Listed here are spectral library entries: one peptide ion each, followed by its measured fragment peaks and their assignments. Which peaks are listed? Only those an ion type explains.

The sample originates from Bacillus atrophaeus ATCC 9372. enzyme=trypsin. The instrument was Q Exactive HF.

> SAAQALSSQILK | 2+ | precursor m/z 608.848
<pre>
84.045 (21%) Q-NH3 immonium
84.081 (57%) K-NH3 immonium
86.097 (100%) L/I immonium
101.071 (23%) Q immonium
129.102 (97%) y1-H2O
130.086 (13%) y1-NH3
131.081 (34%) a2
147.113 (35%) y1
159.076 (59%) b2
199.180 (21%) int IL-CO
200.103 (42%) int AQ
227.176 (8%) int IL
230.113 (31%) b3
260.196 (21%) y2
271.139 (26%) int AAQ
358.170 (15%) b4
373.278 (13%) y3
416.213 (12%) int LSSQ
429.209 (11%) b5
485.290 (26%) y9-H2O^2+
588.370 (19%) y5
675.406 (66%) y6
788.486 (60%) y7
859.519 (83%) y8
970.564 (15%) y9-NH3
987.572 (12%) y9
1058.616 (12%) y10
</pre>
Probability: 0.99